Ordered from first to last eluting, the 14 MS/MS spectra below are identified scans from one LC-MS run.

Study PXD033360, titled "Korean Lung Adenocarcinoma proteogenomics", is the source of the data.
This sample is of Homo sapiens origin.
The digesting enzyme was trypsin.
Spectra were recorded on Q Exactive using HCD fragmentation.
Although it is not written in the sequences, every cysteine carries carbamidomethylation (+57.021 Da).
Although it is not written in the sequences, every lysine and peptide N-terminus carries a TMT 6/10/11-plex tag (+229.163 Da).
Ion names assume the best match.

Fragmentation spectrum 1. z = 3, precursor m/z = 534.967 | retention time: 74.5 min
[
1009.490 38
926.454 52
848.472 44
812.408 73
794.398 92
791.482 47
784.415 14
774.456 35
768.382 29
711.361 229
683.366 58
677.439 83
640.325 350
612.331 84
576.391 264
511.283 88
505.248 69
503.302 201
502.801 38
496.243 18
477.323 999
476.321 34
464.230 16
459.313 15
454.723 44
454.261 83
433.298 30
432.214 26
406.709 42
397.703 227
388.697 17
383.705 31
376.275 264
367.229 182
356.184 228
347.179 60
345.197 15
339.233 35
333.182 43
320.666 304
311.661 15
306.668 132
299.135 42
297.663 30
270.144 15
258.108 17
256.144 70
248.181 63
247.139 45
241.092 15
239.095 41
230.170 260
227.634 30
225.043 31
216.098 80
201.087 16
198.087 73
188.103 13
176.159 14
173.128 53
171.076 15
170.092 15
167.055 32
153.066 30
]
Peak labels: y1 at 376.275, y2 at 477.323, y3 at 576.391, y4 at 677.439, y5 at 791.482, b1 at 367.229, b2 at 454.261, b2++ at 227.634, b3 at 511.283, b3++ at 256.144, b4 at 640.325, b4++ at 320.666, b5 at 711.361, b5++ at 356.184, b6 at 812.408, b6++ at 406.709, b7 at 926.454, y2-H2O at 459.313, y5-NH3 at 774.456, b3-H2O++ at 247.139, b4-H2O++ at 311.661, b5-H2O++ at 347.179, b6-H2O at 794.398, b6-H2O++ at 397.703, b7-H2O++ at 454.723, b8-H2O at 1009.490, b8-H2O++ at 505.248, a1 at 339.233, a4 at 612.331, a5 at 683.366, a6 at 784.415, int(TN-CO) at 188.103, int(TN-H2O) at 198.087, int(EA) at 201.087, int(TN) at 216.098, int(GEA) at 258.108, cleaved tag at 230.170
Rank 1: HSGEATNTVTK
Est. probability: 0.99
Calculated mass: 1601.8779 Da
Share of listed intensity explained: 81%
Protein match: CCR4-NOT transcription complex subunit 1 (CNOT1, A5YKK6)
Organism: Homo sapiens
Measured neutral mass: 1601.879 Da

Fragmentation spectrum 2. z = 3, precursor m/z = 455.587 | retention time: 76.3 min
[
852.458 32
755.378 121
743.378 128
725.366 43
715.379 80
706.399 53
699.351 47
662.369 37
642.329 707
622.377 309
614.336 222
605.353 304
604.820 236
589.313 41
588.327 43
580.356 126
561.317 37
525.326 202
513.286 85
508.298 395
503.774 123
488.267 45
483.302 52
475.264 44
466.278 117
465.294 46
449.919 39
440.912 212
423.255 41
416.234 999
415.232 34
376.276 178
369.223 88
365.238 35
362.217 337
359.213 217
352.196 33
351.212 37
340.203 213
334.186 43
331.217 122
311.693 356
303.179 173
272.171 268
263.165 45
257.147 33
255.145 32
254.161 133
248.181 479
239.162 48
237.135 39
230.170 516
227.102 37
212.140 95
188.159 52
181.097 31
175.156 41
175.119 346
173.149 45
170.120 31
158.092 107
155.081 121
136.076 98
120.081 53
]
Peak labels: y1 at 175.119, y2 at 272.171, y4 at 525.326, y4++ at 263.165, y5 at 622.377, y5++ at 311.693, y6++ at 362.217, y8++ at 475.264, y9++ at 503.774, b1 at 359.213, b2 at 416.234, b3 at 513.286, b4 at 642.329, b5 at 743.378, y1-NH3 at 158.092, y2-H2O at 254.161, y2-NH3 at 255.145, y4-NH3 at 508.298, y5-NH3 at 605.353, y5-NH3++ at 303.179, y6-NH3 at 706.399, b5-H2O at 725.366, a1 at 331.217, a4 at 614.336, a5 at 715.379, int(GP) at 155.081, int(PE) at 227.102, int(PPR) at 351.212, cleaved tag at 230.170
Rank 1: EGPETPPRPR
Est. probability: 0.99
Calculated mass: 1363.7411 Da
Share of listed intensity explained: 69%
Protein match: GAS2-like protein 1 (GAS2L1, Q99501)
Organism: Homo sapiens
Measured neutral mass: 1363.739 Da

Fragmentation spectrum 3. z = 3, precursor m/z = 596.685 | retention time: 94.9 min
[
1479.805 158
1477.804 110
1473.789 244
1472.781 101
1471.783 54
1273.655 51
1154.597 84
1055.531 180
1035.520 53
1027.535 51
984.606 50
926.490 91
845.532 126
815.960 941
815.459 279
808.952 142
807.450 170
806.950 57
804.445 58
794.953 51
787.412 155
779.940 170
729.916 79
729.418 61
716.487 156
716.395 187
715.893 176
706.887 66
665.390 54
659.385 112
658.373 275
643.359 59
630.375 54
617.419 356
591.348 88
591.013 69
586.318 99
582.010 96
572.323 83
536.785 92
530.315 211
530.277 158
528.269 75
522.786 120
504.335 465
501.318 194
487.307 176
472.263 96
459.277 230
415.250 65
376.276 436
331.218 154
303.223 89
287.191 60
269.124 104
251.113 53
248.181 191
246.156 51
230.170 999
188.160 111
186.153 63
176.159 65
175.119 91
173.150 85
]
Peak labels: y1 at 376.276, y2 at 504.335, y3 at 617.419, y4 at 716.487, y5 at 845.532, y6++ at 501.318, y9++ at 665.390, y10++ at 729.418, b1 at 331.218, b2 at 459.277, b3 at 530.315, b4 at 658.373, b5 at 787.412, b6++ at 472.263, b7++ at 536.785, b8++ at 586.318, b10++ at 706.887, y2-NH3 at 487.307, y6-NH3 at 984.606, b6-NH3 at 926.490, b7-NH3 at 1055.531, b7-NH3++ at 528.269, b8-NH3 at 1154.597, a1 at 303.223, a4 at 630.375, precursor-NH3+++ at 591.013, cleaved tag at 230.170, precursor-NH3+++ 13C at 591.348, y10++ 13C at 729.916
Rank 1: TQAQEREVIQK
Est. probability: 0.99
Calculated mass: 1787.0307 Da
Share of listed intensity explained: 53%
Protein match: AP-1 complex subunit gamma-like 2 (AP1G2, O75843)
Organism: Homo sapiens
Measured neutral mass: 1787.033 Da

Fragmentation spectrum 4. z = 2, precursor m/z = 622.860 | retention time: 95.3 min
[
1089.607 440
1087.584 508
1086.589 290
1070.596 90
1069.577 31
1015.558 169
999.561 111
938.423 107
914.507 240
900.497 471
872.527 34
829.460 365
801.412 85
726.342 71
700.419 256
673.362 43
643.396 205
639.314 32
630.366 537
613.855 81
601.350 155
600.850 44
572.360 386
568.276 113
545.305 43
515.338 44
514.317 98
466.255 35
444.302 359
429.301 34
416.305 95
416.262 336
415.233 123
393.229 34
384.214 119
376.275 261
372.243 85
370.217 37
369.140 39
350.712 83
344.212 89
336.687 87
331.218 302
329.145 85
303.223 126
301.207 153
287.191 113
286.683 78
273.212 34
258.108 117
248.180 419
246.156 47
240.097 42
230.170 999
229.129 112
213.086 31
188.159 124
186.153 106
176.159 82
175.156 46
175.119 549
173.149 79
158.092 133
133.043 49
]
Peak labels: y1 at 175.119, y2 at 246.156, y4 at 416.262, y5 at 545.305, y6 at 673.362, y8 at 914.507, b1 at 331.218, b2 at 444.302, b3 at 572.360, b4 at 700.419, b5 at 829.460, b6 at 900.497, b7 at 999.561, b8 at 1070.596, y1-NH3 at 158.092, y2-NH3 at 229.129, a1 at 303.223, a2 at 416.305, precursor-H2O++ at 613.855, int(QEA) at 329.145, cleaved tag at 230.170
Rank 1: TLQQEAVAR
Est. probability: 0.99
Calculated mass: 1243.7087 Da
Share of listed intensity explained: 49%
Protein match: Oxysterol-binding protein-related protein 5 (OSBPL5, Q9H0X9)
Organism: Homo sapiens
Measured neutral mass: 1243.705 Da

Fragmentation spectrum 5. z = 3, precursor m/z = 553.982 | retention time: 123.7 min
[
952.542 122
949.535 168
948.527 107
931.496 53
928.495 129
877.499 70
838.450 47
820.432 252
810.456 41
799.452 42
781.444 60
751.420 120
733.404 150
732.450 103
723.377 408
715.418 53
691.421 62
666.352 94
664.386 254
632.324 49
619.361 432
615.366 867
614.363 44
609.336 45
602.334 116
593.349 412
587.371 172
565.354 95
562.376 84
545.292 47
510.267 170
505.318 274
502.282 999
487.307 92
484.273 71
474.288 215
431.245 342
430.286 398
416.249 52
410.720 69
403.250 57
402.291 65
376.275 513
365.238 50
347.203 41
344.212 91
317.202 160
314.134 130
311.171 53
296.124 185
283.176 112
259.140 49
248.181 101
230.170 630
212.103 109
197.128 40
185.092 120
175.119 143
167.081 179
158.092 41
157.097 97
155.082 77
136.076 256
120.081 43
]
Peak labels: y1 at 376.275, y2 at 505.318, y3 at 619.361, y4 at 732.450, y6 at 948.527, b1 at 344.212, b2 at 431.245, b3 at 502.282, b4 at 615.366, b6 at 799.452, b7 at 928.495, y2-H2O at 487.307, y3-NH3 at 602.334, y4-NH3 at 715.418, y6-NH3 at 931.496, b3-H2O at 484.273, b6-H2O at 781.444, a2 at 403.250, a3 at 474.288, a4 at 587.371, int(PS-CO) at 157.097, int(PS-H2O) at 167.081, int(PS) at 185.092, int(PSE-H2O) at 296.124, int(PSE) at 314.134, cleaved tag at 230.170
Rank 1: NSAIPSELNEK
Est. probability: 0.99
Calculated mass: 1658.9245 Da
Share of listed intensity explained: 57%
Protein match: Optineurin (OPTN, Q96CV9)
Organism: Homo sapiens
Measured neutral mass: 1658.924 Da

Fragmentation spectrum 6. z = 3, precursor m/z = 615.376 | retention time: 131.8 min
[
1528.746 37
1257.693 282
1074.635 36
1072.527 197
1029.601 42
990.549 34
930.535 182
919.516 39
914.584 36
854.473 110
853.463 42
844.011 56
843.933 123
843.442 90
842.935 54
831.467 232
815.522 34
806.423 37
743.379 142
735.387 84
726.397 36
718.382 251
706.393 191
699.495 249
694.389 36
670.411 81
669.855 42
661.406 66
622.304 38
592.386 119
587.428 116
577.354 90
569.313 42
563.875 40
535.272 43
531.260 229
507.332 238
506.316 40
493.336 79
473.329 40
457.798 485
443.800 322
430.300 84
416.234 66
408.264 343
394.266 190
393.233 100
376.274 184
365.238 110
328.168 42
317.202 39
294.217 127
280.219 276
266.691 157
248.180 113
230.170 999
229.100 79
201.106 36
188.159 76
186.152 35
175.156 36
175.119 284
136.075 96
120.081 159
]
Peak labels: y1 at 175.119, y7 at 718.382, y8 at 831.467, y8++ at 416.234, y9 at 930.535, y10 at 1029.601, y12 at 1257.693, b1 at 587.428, b1++ at 294.217, b3 at 815.522, b3++ at 408.264, b4 at 914.584, b4++ at 457.798, b5++ at 507.332, b6++ at 563.875, b7++ at 592.386, b9-H2O++ at 670.411, int(PMV) at 328.168, cleaved tag at 230.170
Rank 1: KPMVVLGSSALQR
Est. probability: 0.99
Calculated mass: 1843.1119 Da
Share of listed intensity explained: 48%
Protein match: NADH-ubiquinone oxidoreductase 75 kDa subunit, mitochondrial (NDUFS1, P28331)
Organism: Homo sapiens
Measured neutral mass: 1843.106 Da

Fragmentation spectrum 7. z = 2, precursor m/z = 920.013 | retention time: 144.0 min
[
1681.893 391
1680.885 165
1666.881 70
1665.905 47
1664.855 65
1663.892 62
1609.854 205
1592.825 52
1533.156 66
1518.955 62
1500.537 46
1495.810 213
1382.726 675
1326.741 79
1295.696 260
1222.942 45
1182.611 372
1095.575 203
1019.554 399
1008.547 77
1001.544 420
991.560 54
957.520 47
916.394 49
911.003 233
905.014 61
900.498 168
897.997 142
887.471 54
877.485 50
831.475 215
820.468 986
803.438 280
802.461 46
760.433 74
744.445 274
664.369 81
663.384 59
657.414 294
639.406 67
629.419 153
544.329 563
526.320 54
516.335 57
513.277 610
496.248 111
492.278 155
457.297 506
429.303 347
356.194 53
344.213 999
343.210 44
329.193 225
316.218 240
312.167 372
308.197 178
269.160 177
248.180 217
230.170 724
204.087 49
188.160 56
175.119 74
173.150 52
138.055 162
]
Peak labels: y1 at 175.119, y3 at 329.193, y5 at 513.277, y8 at 820.468, y10 at 1008.547, y11 at 1095.575, y12 at 1182.611, y13 at 1295.696, y14 at 1382.726, y15 at 1495.810, b1 at 344.213, b2 at 457.297, b3 at 544.329, b4 at 657.414, b5 at 744.445, b6 at 831.475, b8 at 1019.554, b11 at 1326.741, y3-NH3 at 312.167, y5-NH3 at 496.248, y8-H2O at 802.461, y8-NH3 at 803.438, b3-H2O at 526.320, b4-H2O at 639.406, b7-H2O at 900.498, b8-H2O at 1001.544, a1 at 316.218, a2 at 429.303, a3 at 516.335, a4 at 629.419, a8 at 991.560, precursor-H2O++ at 911.003, int(PPL) at 308.197, int(PPLPS) at 492.278, cleaved tag at 230.170
Rank 1: NLSLSSSTPPLPSPGR
Est. probability: 0.99
Calculated mass: 1838.0101 Da
Share of listed intensity explained: 80%
Protein match: WAS/WASL-interacting protein family member 1 (WIPF1, O43516)
Organism: Homo sapiens
Measured neutral mass: 1838.011 Da

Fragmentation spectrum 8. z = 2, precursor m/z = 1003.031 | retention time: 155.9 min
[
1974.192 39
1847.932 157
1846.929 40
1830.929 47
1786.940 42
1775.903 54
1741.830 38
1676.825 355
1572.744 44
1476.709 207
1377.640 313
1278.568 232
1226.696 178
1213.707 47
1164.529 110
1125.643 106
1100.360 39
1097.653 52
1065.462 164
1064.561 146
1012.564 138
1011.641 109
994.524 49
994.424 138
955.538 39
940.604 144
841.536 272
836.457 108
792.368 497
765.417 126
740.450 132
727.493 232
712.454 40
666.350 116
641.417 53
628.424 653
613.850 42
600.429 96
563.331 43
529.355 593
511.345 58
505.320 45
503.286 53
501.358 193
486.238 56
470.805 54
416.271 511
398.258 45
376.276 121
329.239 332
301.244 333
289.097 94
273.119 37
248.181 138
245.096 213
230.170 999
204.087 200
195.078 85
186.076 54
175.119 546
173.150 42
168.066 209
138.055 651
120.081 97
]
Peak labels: y1 at 175.119, y6 at 792.368, y8 at 994.424, y9 at 1065.462, y10 at 1164.529, y11 at 1278.568, y12 at 1377.640, y13 at 1476.709, y15 at 1676.825, b1 at 329.239, b2 at 416.271, b3 at 529.355, b4 at 628.424, b5 at 727.493, b6 at 841.536, b7 at 940.604, b8 at 1011.641, b10 at 1213.707, y2-NH3 at 273.119, b2-H2O at 398.258, b3-H2O at 511.345, a1 at 301.244, a3 at 501.358, a4 at 600.429, precursor-NH3++ at 994.524, int(CQ) at 289.097, cleaved tag at 230.170
Rank 1: VSLVVNVASDCQLTDR
Est. probability: 0.99
Calculated mass: 2004.0513 Da
Share of listed intensity explained: 66%
Protein match: Probable glutathione peroxidase 8 (GPX8, Q8TED1)
Organism: Homo sapiens
Measured neutral mass: 2004.047 Da

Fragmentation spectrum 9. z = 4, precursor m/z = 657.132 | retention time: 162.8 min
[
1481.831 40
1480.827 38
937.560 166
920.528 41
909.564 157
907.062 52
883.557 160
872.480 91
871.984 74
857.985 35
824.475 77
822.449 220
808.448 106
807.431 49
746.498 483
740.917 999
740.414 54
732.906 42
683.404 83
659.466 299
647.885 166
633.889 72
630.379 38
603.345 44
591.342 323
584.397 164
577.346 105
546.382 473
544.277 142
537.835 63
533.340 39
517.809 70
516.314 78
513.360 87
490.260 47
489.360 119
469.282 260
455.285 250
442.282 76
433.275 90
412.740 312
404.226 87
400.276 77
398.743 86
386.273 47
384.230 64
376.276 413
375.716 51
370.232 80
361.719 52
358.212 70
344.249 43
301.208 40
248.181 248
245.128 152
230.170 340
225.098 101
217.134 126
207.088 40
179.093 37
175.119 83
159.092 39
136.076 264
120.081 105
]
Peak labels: y1 at 376.276, y2 at 489.360, y3 at 546.382, y4 at 659.466, y5 at 746.498, y6 at 883.557, y6++ at 442.282, b1 at 386.273, b2 at 533.340, b4++ at 384.230, b5 at 824.475, b5++ at 412.740, b6 at 937.560, b6++ at 469.282, b7++ at 517.809, b8++ at 591.342, b9++ at 647.885, b10++ at 683.404, b11 at 1480.827, b11++ at 740.917, b12++ at 822.449, b13++ at 871.984, y6-H2O++ at 433.275, b2-NH3 at 516.314, b4-NH3++ at 375.716, b5-NH3++ at 404.226, b6-NH3 at 920.528, a6 at 909.564, int(HS-H2O) at 207.088, int(FP-CO) at 217.134, int(HS) at 225.098, int(FP) at 245.128, int(IPF) at 358.212, int(PFLAD) at 544.277, imm. F at 120.081, imm. Y at 136.076, cleaved tag at 230.170, b13++ 13C at 872.480, b11 13C at 1481.831
Rank 1: RFPHGIPFLADYVHSLGLK
Est. probability: 0.99
Calculated mass: 2624.4997 Da
Share of listed intensity explained: 78%
Protein match: Alpha-N-acetylgalactosaminidase (NAGA, P17050)
Organism: Homo sapiens
Measured neutral mass: 2624.499 Da

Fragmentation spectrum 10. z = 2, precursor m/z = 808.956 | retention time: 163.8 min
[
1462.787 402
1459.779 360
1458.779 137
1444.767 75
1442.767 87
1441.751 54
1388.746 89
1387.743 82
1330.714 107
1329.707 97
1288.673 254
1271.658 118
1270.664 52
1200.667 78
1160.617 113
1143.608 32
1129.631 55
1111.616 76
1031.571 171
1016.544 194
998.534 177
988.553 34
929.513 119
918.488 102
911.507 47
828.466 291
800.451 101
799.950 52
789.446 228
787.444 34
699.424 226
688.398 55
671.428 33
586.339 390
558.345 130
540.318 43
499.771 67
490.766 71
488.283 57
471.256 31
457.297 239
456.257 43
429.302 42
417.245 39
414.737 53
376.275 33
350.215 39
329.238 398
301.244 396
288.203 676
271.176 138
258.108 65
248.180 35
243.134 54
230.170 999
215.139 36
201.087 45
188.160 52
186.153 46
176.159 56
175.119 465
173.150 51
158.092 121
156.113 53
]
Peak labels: y1 at 175.119, y2 at 288.203, y3 at 417.245, y4 at 488.283, y6 at 688.398, y7 at 789.446, y8 at 918.488, y9 at 1031.571, y10 at 1160.617, y11 at 1288.673, b1 at 329.238, b2 at 457.297, b3 at 586.339, b4 at 699.424, b5 at 828.466, b6 at 929.513, b7 at 1016.544, b8 at 1129.631, b9 at 1200.667, b10 at 1329.707, y1-NH3 at 158.092, y2-NH3 at 271.176, y4-NH3 at 471.256, y11-H2O at 1270.664, y11-NH3 at 1271.658, b6-H2O at 911.507, b7-H2O at 998.534, b8-H2O at 1111.616, a1 at 301.244, a2 at 429.302, a3 at 558.345, a4 at 671.428, a7 at 988.553, precursor-H2O++ at 799.950, int(AE) at 201.087, int(EL-CO) at 215.139, int(EL) at 243.134, int(QE) at 258.108, cleaved tag at 230.170, b10 13C at 1330.714
Rank 1: VQELETSLAELR
Est. probability: 0.99
Calculated mass: 1615.8984 Da
Share of listed intensity explained: 77%
Protein match: Golgin subfamily A member 2 (GOLGA2, Q08379)
Organism: Homo sapiens
Measured neutral mass: 1615.897 Da

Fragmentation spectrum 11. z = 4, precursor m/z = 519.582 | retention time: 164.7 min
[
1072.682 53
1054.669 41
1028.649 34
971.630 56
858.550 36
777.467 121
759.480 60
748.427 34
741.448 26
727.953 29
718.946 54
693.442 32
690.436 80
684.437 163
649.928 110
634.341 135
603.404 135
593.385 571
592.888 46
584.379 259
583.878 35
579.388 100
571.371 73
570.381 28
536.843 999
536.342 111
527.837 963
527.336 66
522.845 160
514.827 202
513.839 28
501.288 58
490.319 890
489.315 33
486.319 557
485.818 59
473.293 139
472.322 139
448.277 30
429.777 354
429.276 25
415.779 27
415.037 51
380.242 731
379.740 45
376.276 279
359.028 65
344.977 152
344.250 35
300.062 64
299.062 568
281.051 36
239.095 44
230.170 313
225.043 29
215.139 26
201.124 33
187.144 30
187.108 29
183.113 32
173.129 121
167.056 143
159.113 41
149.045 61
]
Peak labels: y1 at 376.276, y2 at 490.319, y3 at 603.404, y4 at 690.436, y5 at 777.467, b3 at 759.480, b3++ at 380.242, b4 at 858.550, b4++ at 429.777, b5 at 971.630, b5++ at 486.319, b6 at 1072.682, b6++ at 536.843, b7++ at 593.385, b8++ at 649.928, b9++ at 693.442, y2-NH3 at 473.293, b6-H2O at 1054.669, b6-H2O++ at 527.837, b7-H2O++ at 584.379, b9-H2O++ at 684.437, b10-H2O++ at 727.953, int(LS-CO) at 173.129, int(LS-H2O) at 183.113, int(LT-CO) at 187.144, int(LS) at 201.124, int(LT) at 215.139, cleaved tag at 230.170
Rank 1: KGDVLTLLSSINK
Est. probability: 0.99
Calculated mass: 2074.2970 Da
Share of listed intensity explained: 72%
Protein match: Spectrin alpha chain, erythrocytic 1 (SPTA1, P02549)
Organism: Homo sapiens
Measured neutral mass: 2074.299 Da

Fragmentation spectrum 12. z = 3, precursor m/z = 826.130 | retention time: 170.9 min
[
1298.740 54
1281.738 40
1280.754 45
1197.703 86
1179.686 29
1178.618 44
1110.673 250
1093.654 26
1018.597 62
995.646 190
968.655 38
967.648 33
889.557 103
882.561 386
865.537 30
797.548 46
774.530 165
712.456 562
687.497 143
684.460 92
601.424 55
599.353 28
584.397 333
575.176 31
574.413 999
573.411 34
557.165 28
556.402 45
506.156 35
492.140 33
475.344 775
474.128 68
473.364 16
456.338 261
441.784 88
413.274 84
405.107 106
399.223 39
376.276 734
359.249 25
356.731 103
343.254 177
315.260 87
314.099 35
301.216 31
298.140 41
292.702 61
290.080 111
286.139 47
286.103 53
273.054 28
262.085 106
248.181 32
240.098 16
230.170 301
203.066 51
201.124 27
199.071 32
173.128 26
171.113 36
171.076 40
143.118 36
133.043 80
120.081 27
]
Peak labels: y1 at 376.276, y2 at 475.344, y3 at 574.413, y4 at 687.497, y5 at 774.530, y6 at 889.557, y7 at 1018.597, b1 at 343.254, b2 at 456.338, b3 at 584.397, b4 at 712.456, b6 at 882.561, b7 at 995.646, b8 at 1110.673, b9 at 1197.703, y1-NH3 at 359.249, b6-NH3 at 865.537, b8-NH3 at 1093.654, b9-H2O at 1179.686, a1 at 315.260, a3 at 556.402, a4 at 684.460, a7 at 967.648, int(LG-CO) at 143.118, int(LG) at 171.113, int(SI-CO) at 173.128, int(SI) at 201.124, int(DS) at 203.066, int(TC) at 262.085, int(GLD) at 286.139, int(CE) at 290.080, int(LGLD) at 399.223, int(CED) at 405.107, int(CEDS) at 492.140, int(TCED) at 506.156, imm. C(cam) at 133.043, cleaved tag at 230.170, a7 13C at 968.655
Rank 1: ILQQLGLDSTCEDSIVVK
Est. probability: 0.99
Calculated mass: 2475.3660 Da
Share of listed intensity explained: 85%
Protein match: Hexokinase HKDC1 (HKDC1, Q2TB90)
Organism: Homo sapiens
Measured neutral mass: 2475.368 Da

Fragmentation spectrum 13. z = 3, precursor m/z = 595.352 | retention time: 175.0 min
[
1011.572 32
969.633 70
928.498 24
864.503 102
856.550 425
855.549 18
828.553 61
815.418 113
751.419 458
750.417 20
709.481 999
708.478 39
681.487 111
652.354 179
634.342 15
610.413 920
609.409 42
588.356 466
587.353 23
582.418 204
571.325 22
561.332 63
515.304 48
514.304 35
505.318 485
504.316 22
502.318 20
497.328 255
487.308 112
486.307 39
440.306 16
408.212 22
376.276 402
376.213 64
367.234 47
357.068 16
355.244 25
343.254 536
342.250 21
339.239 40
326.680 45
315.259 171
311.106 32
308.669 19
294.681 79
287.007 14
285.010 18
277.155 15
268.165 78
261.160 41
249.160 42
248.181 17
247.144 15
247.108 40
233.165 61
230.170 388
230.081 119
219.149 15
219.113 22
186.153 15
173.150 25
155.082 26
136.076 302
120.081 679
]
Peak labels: y1 at 376.276, y2 at 505.318, y3 at 652.354, y3++ at 326.680, y4 at 815.418, y4++ at 408.212, y5 at 928.498, b1 at 343.254, b2 at 440.306, b3 at 497.328, b4 at 610.413, b5 at 709.481, b6 at 856.550, b7 at 969.633, y2-H2O at 487.308, y3-CH4SO at 588.356, y3-H2O at 634.342, y3-CH4SO++ at 294.681, y4-CH4SO at 751.419, y4-CH4SO++ at 376.213, y5-CH4SO at 864.503, y6-CH4SO at 1011.572, a1 at 315.259, a4 at 582.418, a5 at 681.487, a6 at 828.553, int(PG) at 155.082, int(VF-CO) at 219.149, int(FL-CO) at 233.165, int(VF) at 247.144, int(LY-CO) at 249.160, int(FL) at 261.160, int(PGL) at 268.165, int(LY) at 277.155, int(YM[Oxidation]) at 311.106, int(PGLV) at 367.234, int(PGLVF) at 514.304, imm. F at 120.081, imm. Y at 136.076, cleaved tag at 230.170
Rank 1: LPGLVFLYM[Oxidation]EK
Est. probability: 0.99
Calculated mass: 1783.0360 Da
Share of listed intensity explained: 92%
Protein match: Prolargin (PRELP, P51888)
Organism: Homo sapiens
Measured neutral mass: 1783.034 Da

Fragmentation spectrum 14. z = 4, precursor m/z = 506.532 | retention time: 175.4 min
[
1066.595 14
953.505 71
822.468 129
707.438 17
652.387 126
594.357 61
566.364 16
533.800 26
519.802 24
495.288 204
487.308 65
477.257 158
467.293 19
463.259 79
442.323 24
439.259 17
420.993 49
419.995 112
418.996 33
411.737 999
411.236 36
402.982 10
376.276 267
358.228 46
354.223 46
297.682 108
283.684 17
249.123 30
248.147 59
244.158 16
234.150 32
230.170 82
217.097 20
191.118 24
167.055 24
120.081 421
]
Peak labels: y1 at 376.276, y3 at 652.387, b1 at 358.228, b2 at 495.288, b2++ at 248.147, b3 at 594.357, b3++ at 297.682, b4 at 707.438, b4++ at 354.223, b5 at 822.468, b5++ at 411.737, b6 at 953.505, b6++ at 477.257, b7 at 1066.595, b7++ at 533.800, y2-H2O at 487.308, y2-H2O++ at 244.158, a2 at 467.293, a3 at 566.364, imm. F at 120.081, cleaved tag at 230.170
Rank 1: QHVLDMLFSAFEK
Est. probability: 0.99
Calculated mass: 2022.1014 Da
Share of listed intensity explained: 85%
Protein match: General transcription factor IIF subunit 2 (GTF2F2, P13984)
Organism: Homo sapiens
Measured neutral mass: 2022.099 Da